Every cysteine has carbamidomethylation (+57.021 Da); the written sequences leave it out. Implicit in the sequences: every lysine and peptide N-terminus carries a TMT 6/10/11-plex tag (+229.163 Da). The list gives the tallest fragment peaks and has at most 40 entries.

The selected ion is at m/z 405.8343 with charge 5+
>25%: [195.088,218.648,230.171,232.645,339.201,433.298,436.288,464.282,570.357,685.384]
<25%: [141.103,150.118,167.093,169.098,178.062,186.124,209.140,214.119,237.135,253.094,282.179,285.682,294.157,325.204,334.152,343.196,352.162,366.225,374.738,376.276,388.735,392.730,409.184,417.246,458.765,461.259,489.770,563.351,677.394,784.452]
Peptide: PHVNVGTIGHVDHGK
How sure: very strong, 99%
Other possibilities: none in contention
Modifications: only the fixed ones | Molecular formula: C84[13C]8H147N25[15N]2O24 | Explained intensity: 84% | From protein: Elongation factor Tu, mitochondrial (Tufm, Q8BFR5) | Residues: 56-70 | Taxon: Mus musculus | Residues whose order the peaks leave open: P1-H2, T7-I8
Fragment assignments:
* 464.28 = b2
* 339.20 = b4 2+
* 433.30 = y2
* 230.17 = whole tag
* 195.09 = int. GH
* 436.29 = a2
* 570.36 = y3
* 685.38 = y4
* 232.65 = b2 2+
* 186.12 = int. VN-CO
* 376.28 = y1
* 285.68 = y3 2+
* 417.25 = b6 2+
* 282.18 = b3 2+
* 563.35 = b3
* 677.39 = b4
* 167.09 = int. GH-CO
* 209.14 = int. HV-CO
* 214.12 = int. VN
* 784.45 = y5
* 489.77 = y7 2+
* 409.18 = int. GHVD
* 388.74 = b5 2+
* 352.16 = int. HVD
* 237.14 = int. HV
* 294.16 = int. GHV
* 253.09 = int. DH
* 343.20 = y4 2+
* 458.77 = b7-H2O 2+
* 392.73 = y5 2+
* 461.26 = y6 2+

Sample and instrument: Origin (species): Mus musculus. Digestion enzyme: trypsin. Data acquired on Orbitrap Fusion Lumos.